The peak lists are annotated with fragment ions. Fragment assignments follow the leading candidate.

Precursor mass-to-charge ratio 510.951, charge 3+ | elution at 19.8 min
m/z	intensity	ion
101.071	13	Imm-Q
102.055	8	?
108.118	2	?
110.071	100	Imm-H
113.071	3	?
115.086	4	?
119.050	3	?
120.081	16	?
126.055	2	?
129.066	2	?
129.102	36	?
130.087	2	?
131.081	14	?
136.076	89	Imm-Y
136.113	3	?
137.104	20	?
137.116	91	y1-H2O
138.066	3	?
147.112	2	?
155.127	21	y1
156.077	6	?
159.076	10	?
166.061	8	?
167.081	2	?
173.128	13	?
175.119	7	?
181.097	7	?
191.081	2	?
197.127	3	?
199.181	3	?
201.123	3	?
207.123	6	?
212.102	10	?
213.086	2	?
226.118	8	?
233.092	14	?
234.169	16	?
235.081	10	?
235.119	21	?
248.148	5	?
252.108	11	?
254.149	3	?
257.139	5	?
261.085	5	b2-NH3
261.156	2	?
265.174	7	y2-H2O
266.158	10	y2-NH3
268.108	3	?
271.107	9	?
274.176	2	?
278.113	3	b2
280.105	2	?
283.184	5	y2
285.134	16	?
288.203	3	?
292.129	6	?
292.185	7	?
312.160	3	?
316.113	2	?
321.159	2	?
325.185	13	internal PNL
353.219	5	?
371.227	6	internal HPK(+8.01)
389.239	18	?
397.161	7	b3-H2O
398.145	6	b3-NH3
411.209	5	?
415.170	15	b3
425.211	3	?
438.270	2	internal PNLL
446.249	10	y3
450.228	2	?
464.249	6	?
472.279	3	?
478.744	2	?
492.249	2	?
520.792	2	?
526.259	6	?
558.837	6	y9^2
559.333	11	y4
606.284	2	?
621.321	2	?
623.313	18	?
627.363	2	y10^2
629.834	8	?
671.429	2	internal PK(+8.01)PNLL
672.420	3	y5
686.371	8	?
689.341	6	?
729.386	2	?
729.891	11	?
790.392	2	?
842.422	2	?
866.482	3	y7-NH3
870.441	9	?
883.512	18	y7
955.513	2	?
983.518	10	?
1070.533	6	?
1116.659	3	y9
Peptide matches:
  YNHPK(+8.01)PNLLYQK(+8.01) [firm]
Bond coverage: 8 of 11; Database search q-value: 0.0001; From protein: G patch domain-containing protein 4 (GPATCH4, Q5T3I0); Residues: 97-108; Species: Homo sapiens; Stretches of unproven order: Y1-N2, P4-K5, P6-N7

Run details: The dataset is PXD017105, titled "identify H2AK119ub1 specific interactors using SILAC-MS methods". Organism(s): Homo sapiens. Sample conditions: strain: HEK293T; material: nuclear extract pull-down; extract: mononucleosome pull-down, in-gel digest; bait: H2AK119ub1 mononucleosome and unmodified H2A mononucleosome mixed. Peptides were generated by digestion with trypsin. The instrument was Q Exactive, and the fragmentation method was HCD.